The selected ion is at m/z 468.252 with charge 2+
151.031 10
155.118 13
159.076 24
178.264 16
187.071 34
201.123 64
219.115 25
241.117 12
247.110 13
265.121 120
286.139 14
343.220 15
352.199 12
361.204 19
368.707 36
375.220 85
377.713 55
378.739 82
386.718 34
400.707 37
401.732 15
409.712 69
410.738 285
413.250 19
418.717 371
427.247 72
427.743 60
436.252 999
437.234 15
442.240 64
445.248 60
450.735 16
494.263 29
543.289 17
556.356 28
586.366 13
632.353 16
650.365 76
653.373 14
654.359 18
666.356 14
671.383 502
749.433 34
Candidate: DAVRTKM[Oxidation]V
Confidence: very high
Chemical formula: C38H70N12O13S | Intensity explained: 75% | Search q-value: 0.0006 | Source protein: Eukaryotic translation initiation factor 3 subunit M (EIF3M, Q7L2H7) | Neutral mass: 934.489 Da | Residues the ladder does not order: none
Ion assignments:
265.121	y2
494.263	y4
650.365	y5
749.433	y6
375.220	y6 2+
410.738	y7 2+
187.071	b2
286.139	b3
442.240	b4
543.289	b5
671.383	b6
409.712	b7 2+
201.123	y2-CH4SO
247.110	y2-H2O
586.366	y5-CH4SO
632.353	y5-H2O
343.220	y6-CH4SO 2+
378.739	y7-CH4SO 2+
401.732	y7-H2O 2+
653.373	b6-H2O
654.359	b6-NH3
400.707	b7-H2O 2+
159.076	a2
436.252	prec-CH4SO 2+

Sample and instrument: The sample is from Homo sapiens. Experimental condition: extract: HLA ligand immunoaffinity purification; method: Orbitrap Fusion Lumos DDA. Was there a digestion step? No, the peptides were measured without protease treatment. Fragmentation: CID.